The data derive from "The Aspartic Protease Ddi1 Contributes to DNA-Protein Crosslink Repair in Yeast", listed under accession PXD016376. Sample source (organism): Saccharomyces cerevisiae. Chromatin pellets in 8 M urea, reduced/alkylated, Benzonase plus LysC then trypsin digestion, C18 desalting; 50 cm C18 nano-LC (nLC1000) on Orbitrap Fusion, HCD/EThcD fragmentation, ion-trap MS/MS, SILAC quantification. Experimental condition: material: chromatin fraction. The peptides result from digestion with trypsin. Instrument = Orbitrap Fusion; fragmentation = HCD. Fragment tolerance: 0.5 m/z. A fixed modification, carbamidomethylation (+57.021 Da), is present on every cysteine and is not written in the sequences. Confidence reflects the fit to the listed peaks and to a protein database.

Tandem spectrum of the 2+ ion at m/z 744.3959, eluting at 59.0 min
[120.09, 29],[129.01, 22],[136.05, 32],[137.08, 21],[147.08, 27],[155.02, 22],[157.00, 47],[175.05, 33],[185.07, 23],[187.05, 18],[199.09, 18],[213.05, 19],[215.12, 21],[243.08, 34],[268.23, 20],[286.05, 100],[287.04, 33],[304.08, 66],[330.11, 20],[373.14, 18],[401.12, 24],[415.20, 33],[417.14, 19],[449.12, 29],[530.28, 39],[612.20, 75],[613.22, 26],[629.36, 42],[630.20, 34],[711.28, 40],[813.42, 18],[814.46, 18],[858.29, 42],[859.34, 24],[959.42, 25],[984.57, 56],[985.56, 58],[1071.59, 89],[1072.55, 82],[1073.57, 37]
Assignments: y1 at 155.02, y2 at 268.23, y3 at 415.20, y4 at 530.28, y5 at 629.36, y7 at 813.42, y9 at 984.57, y10 at 1071.59, b2 at 175.05, b3 at 304.08, b4 at 417.14, b2-H2O at 157.00, b3-H2O at 286.05, a2 at 147.08, F immonium at 120.09
Top candidate: SSELSGNAIVDFIK(+8) (confidence 99%)
Modified residues: a heavy SILAC label on K14
Molecular formula: C59[13C]6H106N14[15N]2O23
Precursor error: +0.9 ppm
Matched intensity: 45%
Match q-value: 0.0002
Protein match: ADP-ribosylation factor guanine nucleotide-exchange factor SEC7 (SEC7, P11075)
Protein's organism: Saccharomyces cerevisiae
Precursor neutral mass: 1486.777 Da
Order not fixed by the main ion series: G6-N7, A8-I9